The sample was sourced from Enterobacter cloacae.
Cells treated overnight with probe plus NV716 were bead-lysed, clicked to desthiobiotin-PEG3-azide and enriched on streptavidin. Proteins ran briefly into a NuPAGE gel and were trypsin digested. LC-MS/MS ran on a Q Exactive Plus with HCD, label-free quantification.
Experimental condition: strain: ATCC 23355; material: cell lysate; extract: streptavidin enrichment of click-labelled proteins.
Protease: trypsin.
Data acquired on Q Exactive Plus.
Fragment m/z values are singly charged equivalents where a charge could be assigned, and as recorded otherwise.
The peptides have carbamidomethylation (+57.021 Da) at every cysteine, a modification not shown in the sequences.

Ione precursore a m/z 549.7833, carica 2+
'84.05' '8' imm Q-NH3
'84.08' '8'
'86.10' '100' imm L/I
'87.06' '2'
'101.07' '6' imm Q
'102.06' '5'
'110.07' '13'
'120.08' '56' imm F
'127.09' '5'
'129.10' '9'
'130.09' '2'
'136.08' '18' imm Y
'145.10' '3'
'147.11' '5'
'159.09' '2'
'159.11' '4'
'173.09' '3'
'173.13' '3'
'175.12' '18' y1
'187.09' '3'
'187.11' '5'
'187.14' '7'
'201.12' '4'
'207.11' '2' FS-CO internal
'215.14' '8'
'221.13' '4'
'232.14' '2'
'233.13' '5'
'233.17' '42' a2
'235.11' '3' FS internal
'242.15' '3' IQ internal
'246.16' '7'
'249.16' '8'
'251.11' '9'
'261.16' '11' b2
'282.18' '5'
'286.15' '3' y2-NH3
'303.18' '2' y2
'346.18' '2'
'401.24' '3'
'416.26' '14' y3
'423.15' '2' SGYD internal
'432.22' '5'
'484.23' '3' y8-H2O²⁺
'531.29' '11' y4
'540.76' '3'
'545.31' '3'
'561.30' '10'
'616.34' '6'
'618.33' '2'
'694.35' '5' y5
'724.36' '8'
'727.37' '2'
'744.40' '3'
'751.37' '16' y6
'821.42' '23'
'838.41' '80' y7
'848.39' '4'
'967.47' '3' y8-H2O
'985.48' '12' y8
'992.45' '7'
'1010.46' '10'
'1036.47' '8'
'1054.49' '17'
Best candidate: LFSGYDIQR
Estimated confidence: very strong
PTMs: none
Molecular formula: C50H75N13O15
Monoisotopic mass: 1097.5506 Da
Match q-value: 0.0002
Neutral mass: 1097.552 Da
Order not fixed by the main ion series: none